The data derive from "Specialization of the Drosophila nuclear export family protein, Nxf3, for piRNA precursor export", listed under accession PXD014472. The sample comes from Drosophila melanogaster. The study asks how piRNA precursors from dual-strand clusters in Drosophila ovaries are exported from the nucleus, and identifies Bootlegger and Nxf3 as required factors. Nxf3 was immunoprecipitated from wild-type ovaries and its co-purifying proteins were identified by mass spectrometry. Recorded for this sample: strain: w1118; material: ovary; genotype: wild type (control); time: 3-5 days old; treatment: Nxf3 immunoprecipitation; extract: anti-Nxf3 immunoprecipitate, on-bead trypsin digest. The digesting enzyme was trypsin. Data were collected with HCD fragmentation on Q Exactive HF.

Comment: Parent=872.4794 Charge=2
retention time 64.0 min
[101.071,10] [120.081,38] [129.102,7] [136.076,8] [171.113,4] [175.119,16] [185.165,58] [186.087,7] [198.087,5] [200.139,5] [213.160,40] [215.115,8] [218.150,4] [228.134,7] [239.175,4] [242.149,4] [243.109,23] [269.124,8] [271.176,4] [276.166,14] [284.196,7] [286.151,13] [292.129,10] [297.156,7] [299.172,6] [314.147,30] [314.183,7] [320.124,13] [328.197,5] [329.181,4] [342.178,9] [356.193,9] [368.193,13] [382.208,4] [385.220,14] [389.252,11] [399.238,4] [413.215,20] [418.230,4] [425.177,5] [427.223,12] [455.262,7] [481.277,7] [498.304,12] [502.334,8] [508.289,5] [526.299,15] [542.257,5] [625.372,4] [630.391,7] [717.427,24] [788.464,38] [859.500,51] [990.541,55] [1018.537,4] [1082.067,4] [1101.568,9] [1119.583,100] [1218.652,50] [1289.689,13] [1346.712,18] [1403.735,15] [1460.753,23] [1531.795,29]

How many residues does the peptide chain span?
It has 18 residues.

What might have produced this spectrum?
* LVAGGGAVEMAASQLLTR (very high)

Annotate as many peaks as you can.
101.071	imm Q
171.113	int. VA
175.119	y(1)
185.165	a(2)
186.087	int. AGG
213.160	b(2)
228.134	int. VAG
242.149	int. QL
243.109	int. AGGG
276.166	y(2)
284.196	b(3)
329.181	int. SQL
389.252	y(3)
455.262	b(6)
498.304	a(7)
502.334	y(4)
508.289	b(7)-H2O
526.299	b(7)
625.372	b(8)
630.391	y(5)
717.427	y(6)
788.464	y(7)
859.500	y(8)
990.541	y(9)
1101.568	y(10)-H2O
1119.583	y(10)
1218.652	y(11)
1289.689	y(12)
1346.712	y(13)
1403.735	y(14)
1460.753	y(15)
1531.795	y(16)

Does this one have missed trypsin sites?
Missed cleavages: none.

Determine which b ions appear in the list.
b2, b3, b6, b7 and b8.

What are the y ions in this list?
y1, y2, y3, y4, y5, y6, y7, y8, y9, y10, y11, y12, y13, y14, y15 and y16.